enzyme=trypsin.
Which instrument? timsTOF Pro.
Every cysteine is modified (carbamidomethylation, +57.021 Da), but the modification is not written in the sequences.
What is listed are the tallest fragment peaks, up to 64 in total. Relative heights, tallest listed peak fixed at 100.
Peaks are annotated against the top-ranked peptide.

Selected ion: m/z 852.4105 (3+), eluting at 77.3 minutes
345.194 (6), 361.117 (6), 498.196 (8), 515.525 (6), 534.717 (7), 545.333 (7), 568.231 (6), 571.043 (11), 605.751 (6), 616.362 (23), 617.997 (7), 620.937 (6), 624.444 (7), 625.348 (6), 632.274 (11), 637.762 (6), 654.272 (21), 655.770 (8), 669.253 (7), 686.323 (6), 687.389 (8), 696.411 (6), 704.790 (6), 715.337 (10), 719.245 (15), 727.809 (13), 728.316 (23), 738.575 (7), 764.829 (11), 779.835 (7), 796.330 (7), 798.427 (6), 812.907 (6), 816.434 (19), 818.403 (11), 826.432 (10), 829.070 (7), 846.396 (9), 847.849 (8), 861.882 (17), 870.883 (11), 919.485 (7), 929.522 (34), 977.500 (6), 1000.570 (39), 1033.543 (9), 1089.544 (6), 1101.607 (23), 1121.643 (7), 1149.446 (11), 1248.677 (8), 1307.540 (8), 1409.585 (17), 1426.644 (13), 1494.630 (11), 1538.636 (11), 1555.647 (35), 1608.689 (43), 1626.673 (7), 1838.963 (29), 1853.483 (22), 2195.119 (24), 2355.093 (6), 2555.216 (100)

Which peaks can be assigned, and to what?
m/z 545.333: y5
m/z 616.362: y6
m/z 687.389: y7
m/z 816.434: y8
m/z 929.522: y9
m/z 1000.570: y10
m/z 1101.607: y11
m/z 1248.677: y12
m/z 919.485: y17²⁺
m/z 1033.543: y19²⁺
m/z 2195.119: y20
m/z 2355.093: y21
m/z 361.117: b3
m/z 1307.540: b11
m/z 654.272: b11²⁺
m/z 727.809: b12²⁺
m/z 1555.647: b13
m/z 1626.673: b14
m/z 798.427: y8-H2O
m/z 1089.544: y20-NH3²⁺
m/z 1538.636: b13-NH3
m/z 1608.689: b14-H2O
m/z 861.882: b15-NH3²⁺
m/z 846.396: prec-H2O³⁺
m/z 2555.216: prec
m/z 728.316: b12²⁺+i

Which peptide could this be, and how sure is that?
{"AECENNPNHQLFTALEAAELVGK": "99%"}

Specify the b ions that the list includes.
b3, b11, b12, b13 and b14.

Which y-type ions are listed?
y5, y6, y7, y8, y9, y10, y11, y12, y17, y19, y20 and y21.

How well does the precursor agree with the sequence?
Compared with the calculated m/z (852.4113), the error amounts to -1.0 ppm.